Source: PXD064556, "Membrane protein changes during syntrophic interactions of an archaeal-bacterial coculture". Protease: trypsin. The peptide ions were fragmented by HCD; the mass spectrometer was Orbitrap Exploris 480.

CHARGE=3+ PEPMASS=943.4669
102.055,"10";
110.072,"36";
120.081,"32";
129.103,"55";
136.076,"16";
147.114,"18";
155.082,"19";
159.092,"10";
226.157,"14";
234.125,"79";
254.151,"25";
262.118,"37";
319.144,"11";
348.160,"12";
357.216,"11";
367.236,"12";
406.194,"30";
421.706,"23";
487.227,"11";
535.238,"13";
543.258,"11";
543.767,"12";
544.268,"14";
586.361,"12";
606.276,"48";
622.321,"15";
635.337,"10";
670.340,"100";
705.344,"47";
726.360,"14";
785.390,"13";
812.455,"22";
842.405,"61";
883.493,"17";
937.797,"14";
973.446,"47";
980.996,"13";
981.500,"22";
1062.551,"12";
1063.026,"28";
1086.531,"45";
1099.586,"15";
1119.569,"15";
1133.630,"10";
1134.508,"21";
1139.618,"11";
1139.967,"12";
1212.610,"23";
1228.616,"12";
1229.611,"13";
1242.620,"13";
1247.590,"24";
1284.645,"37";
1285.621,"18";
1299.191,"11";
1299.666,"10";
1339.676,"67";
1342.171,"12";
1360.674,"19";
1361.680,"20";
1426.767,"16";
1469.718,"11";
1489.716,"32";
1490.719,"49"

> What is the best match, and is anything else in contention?
* NFGSWLYHEILEPGVLMHVAESGDK 99%

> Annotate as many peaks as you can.
102.06 imm. E
110.07 imm. H
120.08 imm. F
129.10 y1-18
136.08 imm. Y
147.11 y1
155.08 internal PG
159.09 imm. W
234.13 a2
254.15 internal PGV
262.12 b2
319.14 b3
367.24 internal PGVL
406.19 y4
421.71 y8^2
487.23 y9^2
535.24 y5
543.26 internal LYHE
543.77 y10^2
544.27 y10^2+i
606.28 y6
635.34 internal PGVLMH
670.34 y13^2
705.34 b6
842.41 y8
937.80 precursor-17^3
973.45 y9
981.00 y18^2
981.50 y18^2+i
1086.53 y10
1134.51 b9
1242.62 y12
1247.59 b10
1339.68 y13
1360.67 b11
1361.68 b11+i
1489.72 b12
1490.72 b12+i
Probably co-isolated: VKEPLKSEFELFKEGQILFTYLHLAPEPQLTK [z=4] - b3 357.22, y5 586.36, y7 812.46, y8 883.49, y10 1133.63